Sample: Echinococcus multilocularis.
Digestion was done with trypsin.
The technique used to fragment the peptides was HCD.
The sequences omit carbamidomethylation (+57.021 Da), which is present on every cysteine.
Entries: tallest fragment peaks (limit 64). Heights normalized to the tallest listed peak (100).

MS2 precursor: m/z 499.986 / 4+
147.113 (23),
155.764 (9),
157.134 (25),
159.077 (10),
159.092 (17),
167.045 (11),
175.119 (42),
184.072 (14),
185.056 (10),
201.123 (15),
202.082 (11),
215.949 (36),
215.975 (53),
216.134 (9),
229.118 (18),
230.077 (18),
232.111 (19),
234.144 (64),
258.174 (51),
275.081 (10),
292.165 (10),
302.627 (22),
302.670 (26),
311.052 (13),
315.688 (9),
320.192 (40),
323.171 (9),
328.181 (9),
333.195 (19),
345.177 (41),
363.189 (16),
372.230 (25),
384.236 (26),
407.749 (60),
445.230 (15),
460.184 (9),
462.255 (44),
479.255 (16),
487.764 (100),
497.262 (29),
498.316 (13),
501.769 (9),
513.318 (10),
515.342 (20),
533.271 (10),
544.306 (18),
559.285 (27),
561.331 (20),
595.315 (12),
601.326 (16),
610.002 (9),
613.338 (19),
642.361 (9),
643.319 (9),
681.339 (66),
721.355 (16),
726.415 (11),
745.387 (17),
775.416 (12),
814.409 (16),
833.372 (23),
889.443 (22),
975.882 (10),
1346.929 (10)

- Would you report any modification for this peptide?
  No reportable modification.

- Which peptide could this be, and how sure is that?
  NDDYKCNLCALDAIRR, probability 90%

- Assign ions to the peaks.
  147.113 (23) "unassigned",
155.764 (9) "unassigned",
157.134 (25) "unassigned",
159.077 (10) "unassigned",
159.092 (17) "unassigned",
167.045 (11) "unassigned",
175.119 (42) "y1",
184.072 (14) "unassigned",
185.056 (10) "unassigned",
201.123 (15) "unassigned",
202.082 (11) "a2",
215.949 (36) "unassigned",
215.975 (53) "unassigned",
216.134 (9) "unassigned",
229.118 (18) "unassigned",
230.077 (18) "b2",
232.111 (19) "unassigned",
234.144 (64) "unassigned",
258.174 (51) "y4++",
275.081 (10) "unassigned",
292.165 (10) "unassigned",
302.627 (22) "unassigned",
302.670 (26) "unassigned",
311.052 (13) "unassigned",
315.688 (9) "y5++",
320.192 (40) "unassigned",
323.171 (9) "unassigned",
328.181 (9) "unassigned",
333.195 (19) "unassigned",
345.177 (41) "unassigned",
363.189 (16) "unassigned",
372.230 (25) "y6++",
384.236 (26) "unassigned",
407.749 (60) "y7++",
445.230 (15) "unassigned",
460.184 (9) "CALD internal",
462.255 (44) "unassigned",
479.255 (16) "y8-NH3++",
487.764 (100) "y8++",
497.262 (29) "y12+++",
498.316 (13) "y4-NH3",
501.769 (9) "unassigned",
513.318 (10) "unassigned",
515.342 (20) "y4",
533.271 (10) "unassigned",
544.306 (18) "y9++",
559.285 (27) "unassigned",
561.331 (20) "unassigned",
595.315 (12) "unassigned",
601.326 (16) "y10++",
610.002 (9) "unassigned",
613.338 (19) "y5-NH3",
642.361 (9) "unassigned",
643.319 (9) "unassigned",
681.339 (66) "y11++",
721.355 (16) "unassigned",
726.415 (11) "unassigned",
745.387 (17) "y12++",
775.416 (12) "unassigned",
814.409 (16) "unassigned",
833.372 (23) "unassigned",
889.443 (22) "unassigned",
975.882 (10) "unassigned",
1346.929 (10) "unassigned"

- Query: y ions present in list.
  y1, y4, y5, y6, y7, y8, y9, y10, y11 and y12.

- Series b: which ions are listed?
  b2.

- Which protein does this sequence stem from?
  Rab GDP dissociation inhibitor (EmuJ_000767200, A0A068YD19), residues 198 to 213.